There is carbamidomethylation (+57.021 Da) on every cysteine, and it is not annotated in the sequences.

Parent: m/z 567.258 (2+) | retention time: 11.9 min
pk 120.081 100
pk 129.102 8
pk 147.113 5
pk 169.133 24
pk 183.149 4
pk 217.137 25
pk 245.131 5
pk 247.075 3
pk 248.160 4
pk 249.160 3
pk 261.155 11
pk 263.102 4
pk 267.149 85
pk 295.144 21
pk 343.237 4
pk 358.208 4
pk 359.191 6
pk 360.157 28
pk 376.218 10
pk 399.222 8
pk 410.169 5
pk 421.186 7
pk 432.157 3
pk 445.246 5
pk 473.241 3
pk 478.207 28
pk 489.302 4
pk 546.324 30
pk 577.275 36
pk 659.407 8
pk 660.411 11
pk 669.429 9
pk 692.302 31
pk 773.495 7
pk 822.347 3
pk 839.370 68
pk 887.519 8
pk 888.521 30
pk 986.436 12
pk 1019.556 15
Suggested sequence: FFFDVGCNK
P(correct): 0.99
Elemental formula: C53H72N12O14S
What each peak is:
pk 120.081 100 (imm. F)
pk 129.102 8 (y1-H2O)
pk 147.113 5 (y1)
pk 169.133 24 (none)
pk 183.149 4 (none)
pk 217.137 25 (none)
pk 245.131 5 (none)
pk 247.075 3 (none)
pk 248.160 4 (none)
pk 249.160 3 (none)
pk 261.155 11 (y2)
pk 263.102 4 (internal-FD)
pk 267.149 85 (a2)
pk 295.144 21 (b2)
pk 343.237 4 (none)
pk 358.208 4 (none)
pk 359.191 6 (none)
pk 360.157 28 (none)
pk 376.218 10 (none)
pk 399.222 8 (none)
pk 410.169 5 (internal-FFD)
pk 421.186 7 (y3)
pk 432.157 3 (internal-DVGC)
pk 445.246 5 (none)
pk 473.241 3 (none)
pk 478.207 28 (y4)
pk 489.302 4 (none)
pk 546.324 30 (none)
pk 577.275 36 (y5)
pk 659.407 8 (none)
pk 660.411 11 (none)
pk 669.429 9 (none)
pk 692.302 31 (y6)
pk 773.495 7 (none)
pk 822.347 3 (y7-NH3)
pk 839.370 68 (y7)
pk 887.519 8 (none)
pk 888.521 30 (none)
pk 986.436 12 (y8)
pk 1019.556 15 (none)

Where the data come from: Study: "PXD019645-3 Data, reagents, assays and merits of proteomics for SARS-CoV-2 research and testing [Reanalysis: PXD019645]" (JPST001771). Digestion enzyme: trypsin. Acquired on Orbitrap Fusion Lumos.